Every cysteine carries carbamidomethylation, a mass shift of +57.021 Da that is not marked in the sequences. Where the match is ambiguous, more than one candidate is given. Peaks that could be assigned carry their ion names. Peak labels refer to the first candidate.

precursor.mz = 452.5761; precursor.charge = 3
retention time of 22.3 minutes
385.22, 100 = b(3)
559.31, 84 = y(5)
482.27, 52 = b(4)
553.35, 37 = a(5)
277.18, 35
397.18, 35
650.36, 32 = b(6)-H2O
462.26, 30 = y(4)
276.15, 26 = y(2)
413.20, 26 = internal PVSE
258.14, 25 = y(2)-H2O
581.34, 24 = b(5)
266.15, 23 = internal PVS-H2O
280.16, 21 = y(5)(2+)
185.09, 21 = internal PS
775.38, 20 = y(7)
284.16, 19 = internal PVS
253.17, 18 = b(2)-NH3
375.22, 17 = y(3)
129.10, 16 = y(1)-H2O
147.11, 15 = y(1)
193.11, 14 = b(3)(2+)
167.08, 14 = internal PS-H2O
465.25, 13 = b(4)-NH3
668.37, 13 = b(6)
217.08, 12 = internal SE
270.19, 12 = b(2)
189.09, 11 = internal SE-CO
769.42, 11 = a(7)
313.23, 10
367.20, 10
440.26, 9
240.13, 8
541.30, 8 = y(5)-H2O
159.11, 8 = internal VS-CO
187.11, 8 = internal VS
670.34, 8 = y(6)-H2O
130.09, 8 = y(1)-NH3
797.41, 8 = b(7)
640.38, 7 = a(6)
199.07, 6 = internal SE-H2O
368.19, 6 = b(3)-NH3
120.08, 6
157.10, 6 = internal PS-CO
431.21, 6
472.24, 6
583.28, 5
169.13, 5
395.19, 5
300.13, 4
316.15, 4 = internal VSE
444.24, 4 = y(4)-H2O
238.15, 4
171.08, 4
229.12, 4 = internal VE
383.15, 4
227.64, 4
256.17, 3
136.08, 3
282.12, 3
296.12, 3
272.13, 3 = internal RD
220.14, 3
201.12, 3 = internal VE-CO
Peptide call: IRDPVSEPSVEK
ID confidence: 99%
Lower-ranked matches: -
Calculated mass: 1354.7092 Da; Mass error: -2.0 ppm; Precursor neutral mass: 1354.706 Da

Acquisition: Sample conditions: run type: standard. Fragmented using HCD. The peptides are synthetic standards.